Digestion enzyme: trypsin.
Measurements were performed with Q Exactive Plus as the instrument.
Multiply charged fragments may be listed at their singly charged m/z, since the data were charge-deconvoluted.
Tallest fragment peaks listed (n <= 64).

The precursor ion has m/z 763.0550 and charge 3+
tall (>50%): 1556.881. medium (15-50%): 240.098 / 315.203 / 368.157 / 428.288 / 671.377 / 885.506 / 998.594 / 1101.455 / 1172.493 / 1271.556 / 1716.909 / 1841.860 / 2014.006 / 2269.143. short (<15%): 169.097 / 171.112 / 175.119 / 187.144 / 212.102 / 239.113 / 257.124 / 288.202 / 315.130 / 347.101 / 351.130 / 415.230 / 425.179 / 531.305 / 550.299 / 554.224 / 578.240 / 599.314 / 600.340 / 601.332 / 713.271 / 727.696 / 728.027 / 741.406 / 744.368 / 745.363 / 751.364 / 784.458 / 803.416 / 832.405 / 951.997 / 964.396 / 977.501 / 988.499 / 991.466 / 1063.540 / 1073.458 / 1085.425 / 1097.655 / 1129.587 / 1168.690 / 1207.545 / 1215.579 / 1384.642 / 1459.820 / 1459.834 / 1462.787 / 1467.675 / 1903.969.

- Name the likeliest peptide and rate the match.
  {"QQQGEC(+57.02)PPGHAVITLAGDLPAK": "confident"}

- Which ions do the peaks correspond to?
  {"169.097": "internal PA", "171.112": "internal AV", "239.113": "b2-H2O", "240.098": "b2-NH3", "257.124": "b2", "315.130": "internal QGE", "315.203": "y3", "347.101": "internal GEC(+57.02)", "368.157": "b3-NH3", "425.179": "b4-NH3", "428.288": "y4", "554.224": "b5-NH3", "600.340": "y6", "671.377": "y7", "713.271": "b6-H2O", "784.458": "y8", "885.506": "y9", "951.997": "y19^2", "964.396": "b9-H2O", "998.594": "y10", "1097.655": "y11", "1101.455": "b10-H2O", "1168.690": "y12", "1172.493": "b11-H2O", "1271.556": "b12-H2O", "1384.642": "b13-H2O", "1459.820": "y15", "1556.881": "y16", "1716.909": "y17", "1841.860": "b18-H2O", "2014.006": "y20-NH3"}